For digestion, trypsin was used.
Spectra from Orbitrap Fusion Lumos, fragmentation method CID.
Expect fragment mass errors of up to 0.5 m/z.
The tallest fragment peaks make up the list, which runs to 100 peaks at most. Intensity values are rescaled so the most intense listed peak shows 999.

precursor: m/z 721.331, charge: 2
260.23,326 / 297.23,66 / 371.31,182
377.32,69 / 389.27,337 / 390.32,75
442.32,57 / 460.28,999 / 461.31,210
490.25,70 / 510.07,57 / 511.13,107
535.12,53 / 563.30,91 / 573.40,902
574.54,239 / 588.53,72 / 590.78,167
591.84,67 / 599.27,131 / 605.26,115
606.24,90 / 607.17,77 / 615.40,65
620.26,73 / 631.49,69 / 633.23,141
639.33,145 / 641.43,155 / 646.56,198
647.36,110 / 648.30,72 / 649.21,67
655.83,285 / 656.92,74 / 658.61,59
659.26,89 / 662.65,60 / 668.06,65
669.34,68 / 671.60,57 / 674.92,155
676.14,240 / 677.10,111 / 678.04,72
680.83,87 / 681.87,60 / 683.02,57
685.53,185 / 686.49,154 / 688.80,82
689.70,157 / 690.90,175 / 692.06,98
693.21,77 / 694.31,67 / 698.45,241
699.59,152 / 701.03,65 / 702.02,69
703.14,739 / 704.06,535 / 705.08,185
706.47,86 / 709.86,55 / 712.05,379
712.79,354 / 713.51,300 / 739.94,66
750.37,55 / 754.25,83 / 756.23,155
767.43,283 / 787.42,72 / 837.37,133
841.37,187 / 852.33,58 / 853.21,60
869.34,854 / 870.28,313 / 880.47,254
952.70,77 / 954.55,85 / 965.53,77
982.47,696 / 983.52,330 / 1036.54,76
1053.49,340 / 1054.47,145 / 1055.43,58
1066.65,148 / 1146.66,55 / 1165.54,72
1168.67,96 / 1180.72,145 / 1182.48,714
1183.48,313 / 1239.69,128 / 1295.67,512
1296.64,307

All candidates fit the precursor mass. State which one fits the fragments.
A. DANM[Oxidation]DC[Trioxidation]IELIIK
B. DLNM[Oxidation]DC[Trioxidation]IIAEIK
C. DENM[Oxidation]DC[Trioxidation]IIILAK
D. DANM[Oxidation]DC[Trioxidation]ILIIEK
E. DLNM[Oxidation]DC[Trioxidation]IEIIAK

B
Matching b and y ions: 5 for A, 16 for B, 2 for C, 5 for D and 10 for E.

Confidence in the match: high, 90%
Marked peaks: 260.23 [y2], 371.31 [y3-H2O], 389.27 [y3], 390.32 [y3 iso1], 442.32 [y4-H2O], 460.28 [y4], 461.31 [y4 iso1], 490.25 [b4], 573.40 [y5], 574.54 [y5 iso1], 605.26 [b5], 686.49 [y6], 712.05 [prec-H2O^2+], 756.23 [b6], 837.37 [y7], 841.37 [a7], 852.33 [b7-NH3], 869.34 [b7], 870.28 [b7 iso1], 965.53 [b8-NH3], 982.47 [b8], 983.52 [b8 iso1], 1036.54 [b9-NH3], 1053.49 [b9], 1054.47 [b9 iso1], 1165.54 [b10-NH3], 1182.48 [b10], 1183.48 [b10 iso1], 1295.67 [b11], 1296.64 [b11 iso1]